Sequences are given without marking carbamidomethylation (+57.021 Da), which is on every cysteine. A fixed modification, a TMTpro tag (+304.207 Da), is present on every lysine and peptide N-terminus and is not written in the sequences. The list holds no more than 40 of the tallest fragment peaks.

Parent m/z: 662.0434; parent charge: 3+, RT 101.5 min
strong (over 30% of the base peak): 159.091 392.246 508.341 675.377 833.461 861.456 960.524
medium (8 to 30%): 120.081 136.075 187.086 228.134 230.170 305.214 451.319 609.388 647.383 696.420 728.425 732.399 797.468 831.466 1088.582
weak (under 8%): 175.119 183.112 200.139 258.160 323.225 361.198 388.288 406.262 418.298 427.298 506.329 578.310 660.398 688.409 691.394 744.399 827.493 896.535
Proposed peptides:
  SPWWVQVTSTGK, probability 99%
PTMs: only the fixed ones
Formula: C80[13C]14H144N18[15N]4O24
Calculated monoisotopic mass: 1983.1075 Da
Error: +0.4 ppm
Cleavages seen: 10 of 11
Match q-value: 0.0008
Residues the ladder does not order: P2-W3
Fragment annotation: 451.319 = y1; 508.341 = y2; 609.388 = y3; 696.420 = y4; 797.468 = y5; 896.535 = y6; 392.246 = b1; 675.377 = b3; 861.456 = b4; 960.524 = b5; 1088.582 = b6; 647.383 = a3; 833.461 = a4; 200.139 = internal-VQ-CO; 228.134 = internal-VQ; 159.091 = imm W; 305.214 = tag ion

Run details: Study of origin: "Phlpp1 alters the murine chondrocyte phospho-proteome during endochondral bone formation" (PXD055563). Taxonomy: Mus musculus. Experimental condition: material: chondrocytes; extract: total protein (unenriched); fraction: 10. Digest: trypsin. Instrument for these spectra: Orbitrap Fusion Lumos.